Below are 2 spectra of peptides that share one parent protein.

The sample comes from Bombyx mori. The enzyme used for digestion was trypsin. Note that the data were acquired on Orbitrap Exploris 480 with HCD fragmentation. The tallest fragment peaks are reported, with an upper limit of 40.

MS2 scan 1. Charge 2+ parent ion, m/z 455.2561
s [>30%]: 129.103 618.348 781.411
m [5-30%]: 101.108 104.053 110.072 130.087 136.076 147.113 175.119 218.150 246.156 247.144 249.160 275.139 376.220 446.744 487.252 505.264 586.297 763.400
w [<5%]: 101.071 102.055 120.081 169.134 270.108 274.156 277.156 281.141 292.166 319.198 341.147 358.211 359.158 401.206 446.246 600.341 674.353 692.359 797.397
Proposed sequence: KYIEGTAK
Estimated confidence: 0.99
Assignments:
101.11,a1
102.06,imm E
129.10,y1-H2O
130.09,y1-NH3
136.08,imm Y
147.11,y1
218.15,y2
249.16,int. YI-CO
274.16,b2-H2O
275.14,b2-NH3
277.16,int. YI
292.17,b2
319.20,y3
358.21,y4-H2O
359.16,int. EGTA
376.22,y4
401.21,int. IEGT
446.74,prec-NH3 2+
487.25,y5-H2O
505.26,y5
600.34,y6-H2O
618.35,y6
674.35,b6-H2O
692.36,b6
763.40,b7
781.41,y7

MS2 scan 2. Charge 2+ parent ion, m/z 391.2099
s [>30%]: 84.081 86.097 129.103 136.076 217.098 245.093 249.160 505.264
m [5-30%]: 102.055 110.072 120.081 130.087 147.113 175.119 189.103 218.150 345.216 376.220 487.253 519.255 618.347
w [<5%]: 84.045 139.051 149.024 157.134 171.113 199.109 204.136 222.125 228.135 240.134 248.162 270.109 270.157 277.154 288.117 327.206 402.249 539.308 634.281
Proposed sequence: YIEGTAK
Estimated confidence: 0.99
Assignments:
84.05,imm E-H2O
84.08,imm K-NH3
86.10,imm L/I
102.06,imm E
129.10,y1-H2O
130.09,y1-NH3
136.08,imm Y
147.11,y1
218.15,y2
249.16,a2
277.15,b2
376.22,y4
487.25,y5-H2O
505.26,y5
618.35,y6

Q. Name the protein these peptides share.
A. Bombyrin (Q95P97).

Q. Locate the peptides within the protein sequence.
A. KYIEGTAK (82-89), YIEGTAK (83-89).

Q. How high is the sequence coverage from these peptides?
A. 8 of 201 residues; coverage 4%.